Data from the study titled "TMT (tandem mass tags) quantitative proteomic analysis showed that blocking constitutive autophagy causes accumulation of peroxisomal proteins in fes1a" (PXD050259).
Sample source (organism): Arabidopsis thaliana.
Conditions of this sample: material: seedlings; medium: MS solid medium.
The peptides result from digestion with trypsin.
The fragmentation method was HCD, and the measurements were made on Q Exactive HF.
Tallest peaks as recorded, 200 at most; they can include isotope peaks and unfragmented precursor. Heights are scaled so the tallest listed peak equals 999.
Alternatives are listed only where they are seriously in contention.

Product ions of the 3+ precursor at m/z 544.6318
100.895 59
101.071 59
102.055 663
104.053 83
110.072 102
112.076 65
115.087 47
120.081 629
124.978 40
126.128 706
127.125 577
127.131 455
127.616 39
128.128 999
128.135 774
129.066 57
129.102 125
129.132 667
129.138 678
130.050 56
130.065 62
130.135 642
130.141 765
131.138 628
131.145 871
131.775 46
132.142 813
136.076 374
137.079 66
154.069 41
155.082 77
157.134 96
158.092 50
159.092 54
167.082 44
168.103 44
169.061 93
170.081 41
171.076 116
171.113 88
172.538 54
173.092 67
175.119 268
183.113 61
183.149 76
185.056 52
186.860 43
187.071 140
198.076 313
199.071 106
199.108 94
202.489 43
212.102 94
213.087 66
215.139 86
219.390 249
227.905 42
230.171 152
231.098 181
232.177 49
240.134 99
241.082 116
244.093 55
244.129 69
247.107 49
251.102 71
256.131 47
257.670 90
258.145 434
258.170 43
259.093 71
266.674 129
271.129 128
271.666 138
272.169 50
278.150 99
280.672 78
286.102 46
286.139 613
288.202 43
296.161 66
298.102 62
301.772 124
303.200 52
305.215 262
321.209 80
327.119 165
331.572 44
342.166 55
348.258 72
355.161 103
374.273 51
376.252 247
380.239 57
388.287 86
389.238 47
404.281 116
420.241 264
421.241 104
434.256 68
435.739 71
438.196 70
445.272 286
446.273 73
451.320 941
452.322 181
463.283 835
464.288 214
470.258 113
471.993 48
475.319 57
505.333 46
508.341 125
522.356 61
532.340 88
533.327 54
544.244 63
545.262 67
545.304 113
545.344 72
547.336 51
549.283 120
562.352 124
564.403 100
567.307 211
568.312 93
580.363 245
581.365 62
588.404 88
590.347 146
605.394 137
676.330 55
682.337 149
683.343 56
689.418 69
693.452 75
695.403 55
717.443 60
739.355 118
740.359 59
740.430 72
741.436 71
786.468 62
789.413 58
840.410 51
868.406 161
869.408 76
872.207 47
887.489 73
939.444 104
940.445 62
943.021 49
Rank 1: (+304.21)-DFDGEALEK(+304.21), near certain
Mods: a TMTpro tag on the N-terminus and a TMTpro tag on K9
Monoisotopic mass: 1630.8699 Da
Order not fixed by the main ion series: none
Ion assignments: 102.06 Imm-E | 120.08 Imm-F | 126.13 reporter | 127.13 reporter | 127.13 reporter | 128.13 reporter | 128.14 reporter | 129.13 reporter | 129.14 reporter | 130.14 reporter | 130.14 reporter | 131.14 reporter | 131.15 reporter | 132.14 reporter | 305.22 cleaved tag | 420.24 b(1)+ | 421.24 b(1)+ 13C | 451.32 y(1)+ | 452.32 y(1)+ 13C | 562.35 y(2)-H2O+ | 567.31 b(2)+ | 568.31 b(2)+ 13C | 580.36 y(2)+ | 581.37 y(2)+ 13C | 682.34 b(3)+ | 683.34 b(3)+ 13C | 693.45 y(3)+ | 739.36 b(4)+ | 740.36 b(4)+ 13C | 840.41 a(5)+ | 868.41 b(5)+ | 869.41 b(5)+ 13C | 939.44 b(6)+ | 940.45 b(6)+ 13C